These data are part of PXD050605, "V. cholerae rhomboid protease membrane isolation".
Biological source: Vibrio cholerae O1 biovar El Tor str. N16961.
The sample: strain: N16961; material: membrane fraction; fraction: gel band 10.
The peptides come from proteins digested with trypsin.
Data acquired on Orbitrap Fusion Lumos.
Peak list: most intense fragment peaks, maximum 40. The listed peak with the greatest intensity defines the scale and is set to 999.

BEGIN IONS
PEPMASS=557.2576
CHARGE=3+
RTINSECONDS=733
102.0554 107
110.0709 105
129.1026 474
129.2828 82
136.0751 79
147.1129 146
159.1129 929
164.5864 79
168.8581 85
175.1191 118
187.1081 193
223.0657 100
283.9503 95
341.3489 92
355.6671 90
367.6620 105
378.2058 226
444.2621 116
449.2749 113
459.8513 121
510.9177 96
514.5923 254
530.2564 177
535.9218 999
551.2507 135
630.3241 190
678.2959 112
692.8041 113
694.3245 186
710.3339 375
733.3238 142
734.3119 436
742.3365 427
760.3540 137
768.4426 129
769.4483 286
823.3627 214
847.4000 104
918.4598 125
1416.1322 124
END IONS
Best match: SVERDM[Oxidation]IEDEM[Oxidation]RK
Conf.: 90%
Chemical formula: C65H112N20O27S2
Precursor mass error: +3.7 ppm
Explained intensity: 63%
From protein: LPS-assembly lipoprotein LptE (lptE, Q9KTE8)
Measured neutral mass: 1668.751 Da
Peaks accounted for: 147.1129 [y1] | 694.3245 [y5] | 823.3627 [y6] | 742.3365 [y11²⁺] | 187.1081 [b2] | 734.3119 [b6] | 367.6620 [b6²⁺] | 847.4000 [b7] | 129.1026 [y1-H2O] | 630.3241 [y5-CH4SO] | 710.3339 [y11-CH4SO²⁺] | 733.3238 [y11-H2O²⁺] | 159.1129 [a2] | 535.9218 [precursor-CH4SO³⁺] | 551.2507 [precursor-H2O³⁺] | 102.0554 [immonium E]